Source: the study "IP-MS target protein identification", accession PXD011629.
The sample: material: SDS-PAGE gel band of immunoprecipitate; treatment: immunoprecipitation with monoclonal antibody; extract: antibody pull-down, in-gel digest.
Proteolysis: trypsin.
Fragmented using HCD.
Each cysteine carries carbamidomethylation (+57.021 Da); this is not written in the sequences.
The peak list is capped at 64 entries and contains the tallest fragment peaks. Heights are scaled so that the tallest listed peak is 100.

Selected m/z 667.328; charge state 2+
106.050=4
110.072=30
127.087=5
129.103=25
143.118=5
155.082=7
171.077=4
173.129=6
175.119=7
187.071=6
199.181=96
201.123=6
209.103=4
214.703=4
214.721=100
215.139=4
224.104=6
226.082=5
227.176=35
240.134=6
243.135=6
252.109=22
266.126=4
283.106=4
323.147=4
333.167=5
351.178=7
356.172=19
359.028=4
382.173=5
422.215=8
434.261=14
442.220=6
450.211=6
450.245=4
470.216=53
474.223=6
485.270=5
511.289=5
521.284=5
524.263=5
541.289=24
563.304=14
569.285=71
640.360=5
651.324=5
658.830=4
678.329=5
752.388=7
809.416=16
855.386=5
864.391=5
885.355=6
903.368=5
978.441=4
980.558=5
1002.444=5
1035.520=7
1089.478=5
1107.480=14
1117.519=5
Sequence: IIENGEN(+0.98)EKTVS [95%]
Mods: deamidation on N7
Cleavages seen: 7 of 11
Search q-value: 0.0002
Organism: Homo sapiens
Measured neutral mass: 1332.641 Da
Fragment matches:
199.181	a2+
227.176	b2+
434.261	y4+
563.304	y5+
1107.480	y10+
474.223	int(N(+0.98)EKT)
864.391	y8+
678.329	y6+
1089.478	y10-H2O+
978.441	y9+
106.050	y1+